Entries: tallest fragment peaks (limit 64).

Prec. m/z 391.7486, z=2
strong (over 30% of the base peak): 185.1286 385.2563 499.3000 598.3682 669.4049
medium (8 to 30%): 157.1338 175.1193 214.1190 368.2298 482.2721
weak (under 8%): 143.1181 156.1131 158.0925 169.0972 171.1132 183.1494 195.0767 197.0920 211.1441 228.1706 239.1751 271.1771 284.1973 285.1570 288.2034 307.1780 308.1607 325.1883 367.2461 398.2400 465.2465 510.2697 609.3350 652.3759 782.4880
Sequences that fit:
- IAVNPLR 0.99
Modified residues: none
Elemental formula: C35H63N11O9
Intensity explained: 95%
Measured neutral mass: 781.483 Da
Assigned peaks: int(AV-CO) at 143.1181 | a2 at 157.1338 | y1-NH3 at 158.0925 | int(AV) at 171.1132 | y1 at 175.1193 | int(PL-CO) at 183.1494 | b2 at 185.1286 | int(PL) at 211.1441 | int(VN) at 214.1190 | y2-NH3 at 271.1771 | b3 at 284.1973 | int(AVN) at 285.1570 | y2 at 288.2034 | int(NPL) at 325.1883 | y3-H2O at 367.2461 | y3-NH3 at 368.2298 | y3 at 385.2563 | b4 at 398.2400 | y4-NH3 at 482.2721 | y4 at 499.3000 | y5 at 598.3682 | y6-NH3 at 652.3759 | y6 at 669.4049 | precursor at 782.4880

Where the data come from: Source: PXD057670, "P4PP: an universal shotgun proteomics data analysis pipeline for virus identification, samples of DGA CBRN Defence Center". A shotgun proteomics data analysis pipeline and database were developed to identify human-infectious virus species from proteomic data. For evaluation, supernatants of Vero cell cultures infected with three Togaviridae (Rio Negro, Sindbis and Pixuna virus) and a negative sample were analysed. Sample details: strain: Vero; material: cell culture supernatant; extract: SP3 bead-based trypsin digest. Enzymatic digestion was performed using trypsin. Spectrometer: Q Exactive.